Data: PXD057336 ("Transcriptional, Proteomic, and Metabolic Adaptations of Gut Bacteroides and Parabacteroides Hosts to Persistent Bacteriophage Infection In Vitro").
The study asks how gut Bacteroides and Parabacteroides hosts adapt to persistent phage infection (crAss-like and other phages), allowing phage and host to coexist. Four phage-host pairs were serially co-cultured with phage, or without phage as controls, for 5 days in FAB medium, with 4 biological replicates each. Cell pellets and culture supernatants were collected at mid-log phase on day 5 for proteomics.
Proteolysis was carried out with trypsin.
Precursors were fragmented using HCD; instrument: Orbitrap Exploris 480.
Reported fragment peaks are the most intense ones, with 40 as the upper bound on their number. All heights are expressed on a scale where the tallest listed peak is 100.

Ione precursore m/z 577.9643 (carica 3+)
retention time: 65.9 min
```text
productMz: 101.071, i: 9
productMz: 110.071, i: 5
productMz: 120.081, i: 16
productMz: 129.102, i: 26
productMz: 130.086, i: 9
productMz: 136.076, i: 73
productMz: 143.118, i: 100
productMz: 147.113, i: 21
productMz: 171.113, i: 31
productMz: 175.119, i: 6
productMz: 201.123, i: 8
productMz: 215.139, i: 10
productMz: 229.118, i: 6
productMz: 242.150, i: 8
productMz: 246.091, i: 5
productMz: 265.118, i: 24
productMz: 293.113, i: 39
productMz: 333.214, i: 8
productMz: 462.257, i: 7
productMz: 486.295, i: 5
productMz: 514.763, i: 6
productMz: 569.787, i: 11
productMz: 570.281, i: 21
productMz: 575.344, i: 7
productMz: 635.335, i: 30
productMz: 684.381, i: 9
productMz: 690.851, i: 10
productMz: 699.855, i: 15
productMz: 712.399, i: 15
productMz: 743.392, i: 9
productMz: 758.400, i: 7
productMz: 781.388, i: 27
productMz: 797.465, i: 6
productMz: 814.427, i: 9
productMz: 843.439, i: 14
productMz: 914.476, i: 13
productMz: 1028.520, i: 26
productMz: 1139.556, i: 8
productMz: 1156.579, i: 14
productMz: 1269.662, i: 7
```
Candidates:
  AVYEIQNAMHLESVK, probability 0.99
PTMs: none | Formula: C76H122N20O24S | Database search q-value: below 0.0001 | Neutral mass: 1730.871 Da | Residues whose order the peaks leave open: A1-V2, S13-V14
Explained peaks: immonium Q = 101.07, immonium H = 110.07, y1-H2O = 129.10, y1-NH3 = 130.09, immonium Y = 136.08, a2 = 143.12, y1 = 147.11, b2 = 171.11, int. IQ = 242.15, int. YE-CO = 265.12, int. YE = 293.11, y3 = 333.21, y4 = 462.26, y9(2+) = 514.76, y10-H2O(2+) = 569.79, y10-NH3(2+) = 570.28, y5 = 575.34, y11(2+) = 635.34, y12-H2O(2+) = 690.85, y12(2+) = 699.86, y6 = 712.40, y13(2+) = 781.39, y7 = 843.44, y8 = 914.48, y9 = 1028.52, y10-NH3 = 1139.56, y10 = 1156.58, y11 = 1269.66